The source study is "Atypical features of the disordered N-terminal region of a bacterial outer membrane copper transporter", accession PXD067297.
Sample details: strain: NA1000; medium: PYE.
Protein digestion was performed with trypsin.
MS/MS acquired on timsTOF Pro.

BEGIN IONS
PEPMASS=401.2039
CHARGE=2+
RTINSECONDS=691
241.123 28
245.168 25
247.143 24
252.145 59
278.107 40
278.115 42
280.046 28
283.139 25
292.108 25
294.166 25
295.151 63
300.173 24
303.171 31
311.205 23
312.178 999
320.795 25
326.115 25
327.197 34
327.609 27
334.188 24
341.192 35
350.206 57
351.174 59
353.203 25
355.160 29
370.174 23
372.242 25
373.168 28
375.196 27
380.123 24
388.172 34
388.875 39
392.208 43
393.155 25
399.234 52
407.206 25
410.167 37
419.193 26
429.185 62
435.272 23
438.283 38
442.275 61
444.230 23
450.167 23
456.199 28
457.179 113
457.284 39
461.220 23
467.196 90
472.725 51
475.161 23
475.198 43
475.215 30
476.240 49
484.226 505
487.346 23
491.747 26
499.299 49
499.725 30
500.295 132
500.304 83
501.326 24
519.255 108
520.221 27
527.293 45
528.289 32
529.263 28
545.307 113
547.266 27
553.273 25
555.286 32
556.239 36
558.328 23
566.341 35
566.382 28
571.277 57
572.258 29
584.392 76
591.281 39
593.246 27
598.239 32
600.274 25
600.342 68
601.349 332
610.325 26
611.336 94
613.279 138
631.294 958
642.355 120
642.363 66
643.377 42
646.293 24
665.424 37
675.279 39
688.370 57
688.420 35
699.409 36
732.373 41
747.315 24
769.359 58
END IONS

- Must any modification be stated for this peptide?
  No, none.

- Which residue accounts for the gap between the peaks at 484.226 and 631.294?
  They sit 147.068 apart, and that matches phenylalanine (F) (residue mass 147.068).

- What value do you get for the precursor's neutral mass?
  The calculation (m/z − 1.00728) × 2 returns 800.393 Da.

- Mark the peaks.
  internal VF: 247.143
y2-H2O: 294.166
y2-NH3: 295.151
b3-H2O: 300.173
y2: 312.178
b4: 375.196
internal VFGD: 419.193
y4-NH3: 467.196
y4: 484.226
y5-H2O: 613.279
y5: 631.294

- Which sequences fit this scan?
  AVFGDHR
P(correct): 95%

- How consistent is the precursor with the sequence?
  The calculated m/z equals 401.2037; accordingly, the error equals +0.4 ppm.